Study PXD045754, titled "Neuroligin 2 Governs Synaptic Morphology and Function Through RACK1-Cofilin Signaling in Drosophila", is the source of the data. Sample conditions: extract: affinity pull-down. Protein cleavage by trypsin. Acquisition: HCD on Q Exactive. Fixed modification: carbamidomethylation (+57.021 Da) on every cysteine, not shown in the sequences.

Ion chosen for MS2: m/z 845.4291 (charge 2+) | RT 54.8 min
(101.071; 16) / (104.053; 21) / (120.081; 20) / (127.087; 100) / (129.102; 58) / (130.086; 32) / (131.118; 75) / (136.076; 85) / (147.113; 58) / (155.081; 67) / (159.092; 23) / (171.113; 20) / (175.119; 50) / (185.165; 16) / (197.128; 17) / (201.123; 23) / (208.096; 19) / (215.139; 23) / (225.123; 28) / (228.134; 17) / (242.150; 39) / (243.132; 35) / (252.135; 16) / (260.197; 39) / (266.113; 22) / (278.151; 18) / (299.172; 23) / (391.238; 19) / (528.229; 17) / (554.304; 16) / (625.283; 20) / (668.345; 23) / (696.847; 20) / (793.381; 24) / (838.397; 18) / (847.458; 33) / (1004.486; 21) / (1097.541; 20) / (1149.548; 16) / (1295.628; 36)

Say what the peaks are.
y1 +K (147.113); y2 +L (260.197); y3 +M (391.238); y4 +Y (554.304); y5 +N (668.345); b2 +LQ (242.150); b3 +G (299.172); y1-H2O (129.102); y1-NH3 (130.086); b2-NH3 (225.123); int(GPP) (252.135); int(PTAEE) (528.229); int(PPTAEE) (625.283); Imm-Q (101.071); Imm-M (104.053); Imm-Y (136.076)

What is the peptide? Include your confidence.
LQGPPTAEEVNYMLK (0.99)

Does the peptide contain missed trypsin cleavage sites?
No missed sites.

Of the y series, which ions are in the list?
y1, y2, y3, y4 and y5.